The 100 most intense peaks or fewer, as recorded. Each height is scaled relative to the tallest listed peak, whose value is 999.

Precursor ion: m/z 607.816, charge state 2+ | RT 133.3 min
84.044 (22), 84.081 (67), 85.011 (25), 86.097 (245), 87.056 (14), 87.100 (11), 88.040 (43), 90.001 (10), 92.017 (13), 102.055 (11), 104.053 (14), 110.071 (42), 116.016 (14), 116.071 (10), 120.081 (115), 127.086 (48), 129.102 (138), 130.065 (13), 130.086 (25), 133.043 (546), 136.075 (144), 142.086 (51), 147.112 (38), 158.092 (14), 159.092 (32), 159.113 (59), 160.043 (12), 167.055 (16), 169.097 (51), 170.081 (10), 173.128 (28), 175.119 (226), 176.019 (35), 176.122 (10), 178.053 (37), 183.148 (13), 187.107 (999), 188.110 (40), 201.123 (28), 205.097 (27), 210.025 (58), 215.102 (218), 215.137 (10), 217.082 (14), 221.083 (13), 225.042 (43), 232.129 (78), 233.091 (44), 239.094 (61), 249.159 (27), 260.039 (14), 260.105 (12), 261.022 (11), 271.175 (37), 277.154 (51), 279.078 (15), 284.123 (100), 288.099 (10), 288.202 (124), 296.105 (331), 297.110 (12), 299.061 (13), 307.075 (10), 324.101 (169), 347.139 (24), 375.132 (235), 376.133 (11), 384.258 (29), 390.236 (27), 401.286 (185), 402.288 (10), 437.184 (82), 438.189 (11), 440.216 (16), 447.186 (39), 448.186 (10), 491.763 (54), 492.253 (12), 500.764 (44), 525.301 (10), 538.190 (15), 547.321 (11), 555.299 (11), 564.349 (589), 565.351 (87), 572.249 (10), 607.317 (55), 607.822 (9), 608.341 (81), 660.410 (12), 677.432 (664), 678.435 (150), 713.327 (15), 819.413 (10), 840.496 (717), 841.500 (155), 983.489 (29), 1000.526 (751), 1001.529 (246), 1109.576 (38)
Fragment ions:
y1+ 175.119
y2+ 288.202
y3+ 401.286
y4+ 564.349
y5+ 677.432
y6+ 840.496
y7+ 1000.526
y7++ 500.764
b2+ 215.102
b3+ 375.132
b4+ 538.190
y1-NH3+ 158.092
y2-NH3+ 271.175
y3-NH3+ 384.258
y4-NH3+ 547.321
y5-NH3+ 660.410
y7-NH3++ 492.253
a1+ 88.040
a2+ 187.107
a3+ 347.139
int. YL-CO 249.159
int. VC(cam) 260.105
int. YL 277.154
int. C(cam)Y-CO 296.105
int. C(cam)Y 324.101
int. LYL 390.236
int. C(cam)YL 437.184
int. YLY 440.216
imm L/I 86.097
imm C(cam) 133.043
imm Y 136.075
imm L/I iso1 87.100
y1+ iso1 176.122
a2+ iso1 188.110
int. C(cam)Y-CO iso1 297.110
b3+ iso1 376.133
y3+ iso1 402.288
int. C(cam)YL iso1 438.189
y4+ iso1 565.351
y5+ iso1 678.435
y6+ iso1 841.500
y7+ iso1 1001.529
Peptide call: DVC(cam)YLYLLR
Certainty: very strong
Modified residues: carbamidomethylation on C3
Calculated mass: 1213.6165 Da
Share of listed intensity explained: 80%
Bonds covered: 7 of 8
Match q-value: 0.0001
Precursor neutral mass: 1213.617 Da

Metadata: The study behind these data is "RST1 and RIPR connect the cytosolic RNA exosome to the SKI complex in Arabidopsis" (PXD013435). Sample from Arabidopsis thaliana. Experimental condition: strain: Col-0; material: flower buds. Proteins were subjected to digestion with trypsin. The peptides were measured on Q Exactive.